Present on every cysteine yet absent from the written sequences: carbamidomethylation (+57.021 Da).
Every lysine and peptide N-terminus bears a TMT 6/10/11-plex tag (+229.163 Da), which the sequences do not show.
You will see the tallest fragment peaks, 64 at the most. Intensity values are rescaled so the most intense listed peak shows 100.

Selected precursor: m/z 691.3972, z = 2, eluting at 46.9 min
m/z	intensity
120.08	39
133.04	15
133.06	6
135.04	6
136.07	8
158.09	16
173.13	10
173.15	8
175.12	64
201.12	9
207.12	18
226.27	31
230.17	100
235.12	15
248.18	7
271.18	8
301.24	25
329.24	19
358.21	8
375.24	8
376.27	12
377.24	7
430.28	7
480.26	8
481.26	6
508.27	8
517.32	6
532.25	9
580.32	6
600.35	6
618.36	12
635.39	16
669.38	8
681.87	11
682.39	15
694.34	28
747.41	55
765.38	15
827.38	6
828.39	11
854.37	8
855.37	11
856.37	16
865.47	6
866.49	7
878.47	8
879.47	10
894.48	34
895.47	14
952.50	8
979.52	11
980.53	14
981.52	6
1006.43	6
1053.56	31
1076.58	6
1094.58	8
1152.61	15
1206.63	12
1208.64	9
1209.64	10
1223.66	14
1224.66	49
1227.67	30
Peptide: VTSTEFISLR (firm, 99%)
Elemental formula: C59[13C]4H105N14[15N]O19
Bonds covered: 9 of 9
Species: Homo sapiens
Residues whose order the peaks leave open: none
Fragment matches: immonium F at 120.08, y(1)-NH3 at 158.09, y(1) at 175.12, tag ion at 230.17, y(2)-NH3 at 271.18, a(1) at 301.24, b(1) at 329.24, y(3)-NH3 at 358.21, y(3) at 375.24, b(2) at 430.28, b(3) at 517.32, b(4)-H2O at 600.35, b(4) at 618.36, y(5) at 635.39, parent-H2O++ at 682.39, b(5) at 747.41, y(7) at 865.47, b(6) at 894.48, y(8) at 952.50, y(9) at 1053.56, b(8)-H2O at 1076.58, b(8) at 1094.58

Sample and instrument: Origin (species): Homo sapiens. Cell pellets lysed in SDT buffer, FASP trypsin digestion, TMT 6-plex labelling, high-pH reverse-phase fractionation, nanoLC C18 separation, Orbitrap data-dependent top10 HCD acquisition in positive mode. Experimental condition: strain: SaOS-2; material: osteosarcoma cells; tmt mix: MST4 overexpression and empty vector control, three replicates each. Digest: trypsin. Fragment spectra were generated by HCD and measured on Orbitrap Fusion.